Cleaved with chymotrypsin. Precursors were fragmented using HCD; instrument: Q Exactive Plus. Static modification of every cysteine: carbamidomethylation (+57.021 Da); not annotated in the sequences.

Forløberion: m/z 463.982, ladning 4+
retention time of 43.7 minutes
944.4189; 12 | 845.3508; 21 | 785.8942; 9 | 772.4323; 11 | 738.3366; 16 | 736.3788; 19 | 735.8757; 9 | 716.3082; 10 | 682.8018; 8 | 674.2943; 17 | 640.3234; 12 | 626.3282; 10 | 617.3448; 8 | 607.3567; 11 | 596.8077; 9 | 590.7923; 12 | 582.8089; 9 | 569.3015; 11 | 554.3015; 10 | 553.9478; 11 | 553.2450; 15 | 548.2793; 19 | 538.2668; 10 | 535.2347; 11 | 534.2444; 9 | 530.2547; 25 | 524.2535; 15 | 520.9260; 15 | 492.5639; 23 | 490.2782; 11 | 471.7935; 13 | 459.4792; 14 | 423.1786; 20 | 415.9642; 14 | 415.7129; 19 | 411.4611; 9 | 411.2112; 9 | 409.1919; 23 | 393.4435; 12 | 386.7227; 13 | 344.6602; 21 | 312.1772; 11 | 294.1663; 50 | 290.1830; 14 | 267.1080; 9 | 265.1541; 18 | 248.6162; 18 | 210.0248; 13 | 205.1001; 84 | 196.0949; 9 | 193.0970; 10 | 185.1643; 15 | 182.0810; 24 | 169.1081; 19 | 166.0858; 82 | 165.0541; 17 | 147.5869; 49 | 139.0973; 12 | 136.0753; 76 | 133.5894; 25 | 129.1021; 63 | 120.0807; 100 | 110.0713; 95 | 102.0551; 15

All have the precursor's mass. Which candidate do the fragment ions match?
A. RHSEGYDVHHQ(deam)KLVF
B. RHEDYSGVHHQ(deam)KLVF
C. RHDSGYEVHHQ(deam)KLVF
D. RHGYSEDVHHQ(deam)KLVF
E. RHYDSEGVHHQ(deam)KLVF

Select C (RHDSGYEVHHQ(deam)KLVF). Matched b and y ions stand at 13 for A, 13 for B, 19 for C, 13 for D and 13 for E.

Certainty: good
Marked peaks: 120.08 (immonium F); 110.07 (immonium H); 205.10 (b(3)^2+); 166.09 (y(1)); 136.08 (immonium Y); 294.17 (b(2)); 147.59 (b(2)^2+); 530.25 (b(13)^3+); 409.19 (b(3)); 492.56 (b(12)^3+); 845.35 (b(7)); 423.18 (b(7)^2+); 248.62 (b(4)^2+); 265.15 (y(2)); 674.29 (b(11)^2+); 738.34 (b(12)^2+); 102.06 (immonium E); 553.25 (b(5)); 459.48 (precursor-H2O^4+); 386.72 (y(6)^2+); 944.42 (b(8)); 569.30 (y(9)^2+); 772.43 (y(6)); 535.23 (b(5)-H2O); 716.31 (b(6)); 196.09 (b(3)-H2O^2+); 267.11 (HQ(deam) internal)